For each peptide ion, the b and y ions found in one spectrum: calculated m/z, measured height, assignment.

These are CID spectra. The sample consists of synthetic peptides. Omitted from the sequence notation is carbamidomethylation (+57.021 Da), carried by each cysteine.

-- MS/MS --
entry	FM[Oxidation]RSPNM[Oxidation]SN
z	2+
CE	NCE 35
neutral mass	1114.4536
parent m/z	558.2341
#m/z (Th);I;label
220.093;151;y2
295.111;82;b2
318.152;14;b5 2+
367.128;41;y3
411.182;14;y7 2+
448.691;260;b7 2+
451.212;384;b3
481.171;82;y4
484.700;96;y8 2+
492.207;1000;b8 2+
538.244;438;b4
578.224;329;y5
635.297;14;b5
665.256;247;y6
749.340;178;b6
821.357;438;y7
896.375;288;b7
983.407;68;b8

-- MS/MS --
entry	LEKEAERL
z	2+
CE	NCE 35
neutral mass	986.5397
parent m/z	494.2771
#m/z (Th);I;label
243.134;110;b2
244.645;10;y4 2+
288.203;100;y2
371.229;40;b3
373.214;1000;y6 2+
417.246;80;y3
428.730;410;b7 2+
437.735;460;y7 2+
488.283;170;y4
500.271;110;b4
571.309;20;b5
617.325;690;y5
700.351;30;b6
745.420;400;y6
874.463;40;y7

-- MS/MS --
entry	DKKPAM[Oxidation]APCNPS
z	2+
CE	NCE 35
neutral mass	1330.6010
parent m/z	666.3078
#m/z (Th);I;label
203.103;217;y2
244.129;100;b2
317.146;67;y3
372.224;200;b3
469.277;50;b4
477.176;33;y4
508.239;83;b9 2+
540.314;50;b5
544.747;33;y10 2+
565.260;683;b10 2+
574.229;500;y5
608.794;1000;y11 2+
613.786;217;b11 2+
645.266;350;y6
687.349;167;b6
758.387;400;b7
792.302;50;y7
855.439;17;b8
863.339;33;y8
960.391;750;y9
1015.470;117;b9
1088.486;233;y10
1129.513;483;b10

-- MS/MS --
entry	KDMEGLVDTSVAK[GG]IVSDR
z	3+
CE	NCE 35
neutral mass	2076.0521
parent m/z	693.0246
#m/z (Th);I;label
244.129;30;b2
290.146;140;y2
337.663;20;b6 2+
375.170;30;b3
377.178;710;y3
387.197;40;b7 2+
416.238;200;y6 2+
444.710;30;b8 2+
451.756;290;y7 2+
476.246;890;y4
495.234;30;b9 2+
501.291;170;y8 2+
504.212;70;b4
538.750;60;b10 2+
544.807;80;y9 2+
561.234;30;b5
588.284;50;b11 2+
589.330;1000;y5
595.330;240;y10 2+
623.803;40;b12 2+
652.844;130;y11 2+
674.318;560;b6
702.378;30;y12 2+
744.872;190;b13 2+
758.920;30;y13 2+
773.386;380;b7
787.431;260;y14 2+
801.414;200;b14 2+
831.468;510;y6
850.948;530;b15 2+
851.952;140;y15 2+
888.413;270;b8
894.464;200;b16 2+
902.505;670;y7
917.472;230;y16 2+
951.977;230;b17 2+
974.986;580;y17 2+
989.461;110;b9
1001.574;90;y8
1076.493;200;b10
1088.606;60;y9
1175.561;290;b11
1189.654;20;y10
1246.598;180;b12
1304.680;40;y11